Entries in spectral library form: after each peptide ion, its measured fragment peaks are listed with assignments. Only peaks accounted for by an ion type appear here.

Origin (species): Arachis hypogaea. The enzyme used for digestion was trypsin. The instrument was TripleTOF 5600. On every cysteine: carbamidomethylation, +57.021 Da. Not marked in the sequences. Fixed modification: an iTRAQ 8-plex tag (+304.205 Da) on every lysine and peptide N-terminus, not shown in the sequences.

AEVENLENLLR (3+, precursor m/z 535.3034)
mz[158.090] = 16 <y1-NH3+>,
mz[175.117] = 73 <y1+>,
mz[288.203] = 23 <y2+>,
mz[376.249] = 100 <b1+>,
mz[401.279] = 11 <y3+>,
mz[477.299] = 22 <a2+>,
mz[498.290] = 17 <y4-NH3+>,
mz[505.285] = 85 <b2+>,
mz[515.315] = 18 <y4+>,
mz[576.353] = 19 <a3+>,
mz[604.350] = 36 <b3+>,
mz[627.357] = 12 <y5-NH3+>,
mz[644.375] = 37 <y5+>,
mz[733.393] = 9 <b4+>,
mz[847.429] = 17 <b5+>,
mz[871.511] = 21 <y7+>,
mz[1000.523] = 8 <y8+>
Probability correct: 0.99